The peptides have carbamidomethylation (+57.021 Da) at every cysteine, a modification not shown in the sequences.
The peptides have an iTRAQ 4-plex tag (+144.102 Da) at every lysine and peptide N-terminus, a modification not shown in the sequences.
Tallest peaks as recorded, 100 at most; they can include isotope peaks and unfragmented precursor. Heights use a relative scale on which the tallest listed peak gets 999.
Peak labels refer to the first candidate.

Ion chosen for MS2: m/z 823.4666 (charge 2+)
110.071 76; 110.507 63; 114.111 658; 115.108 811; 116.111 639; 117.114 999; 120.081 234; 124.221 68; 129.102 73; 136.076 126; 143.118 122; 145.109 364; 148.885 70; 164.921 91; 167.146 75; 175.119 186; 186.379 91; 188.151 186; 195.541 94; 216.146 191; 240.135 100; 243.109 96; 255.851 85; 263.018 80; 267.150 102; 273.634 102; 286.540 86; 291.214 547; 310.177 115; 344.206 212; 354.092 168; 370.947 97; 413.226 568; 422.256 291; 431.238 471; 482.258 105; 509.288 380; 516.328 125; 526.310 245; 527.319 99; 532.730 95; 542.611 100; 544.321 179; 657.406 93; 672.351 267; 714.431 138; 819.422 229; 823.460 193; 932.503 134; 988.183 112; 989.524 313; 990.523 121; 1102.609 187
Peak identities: y1+ = 291.21, y2+ = 422.26, y3+ = 509.29, y4+ = 672.35, y5+ = 819.42, y6+ = 932.50, y7+ = 989.52, y8+ = 1102.61, b1+ = 216.15, b2+ = 344.21, b3+ = 431.24, b4+ = 544.32, b5+ = 657.41, b6+ = 714.43, b3-H2O+ = 413.23, b4-H2O+ = 526.31, a1+ = 188.15, a4+ = 516.33, p++ = 823.46, imm. F = 120.08, imm. Y = 136.08, whole tag = 145.11, tag reporter = 114.11, tag reporter = 115.11, tag reporter = 116.11, tag reporter = 117.11, y7+ isotope = 990.52
Shortlist:
1) AQSILGLFYSMK: 99%
Modified residues: only the fixed ones | Chemical formula: C71[13C]6H124N16[15N]2O19S | Monoisotopic mass: 1644.9153 Da | Precursor error: +2.0 ppm | Intensity explained: 78% | Bond coverage: 11 of 11 | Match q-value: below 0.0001 | Precursor neutral mass: 1644.919 Da

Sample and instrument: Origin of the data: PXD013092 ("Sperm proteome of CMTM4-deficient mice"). The biological material was derived from Mus musculus. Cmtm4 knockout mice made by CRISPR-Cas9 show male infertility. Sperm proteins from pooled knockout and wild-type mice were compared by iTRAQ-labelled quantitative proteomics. Recorded for this sample: material: sperm; itraq mix: Cmtm4 knockout and wild type. Proteins were digested with trypsin. The instrument was Q Exactive.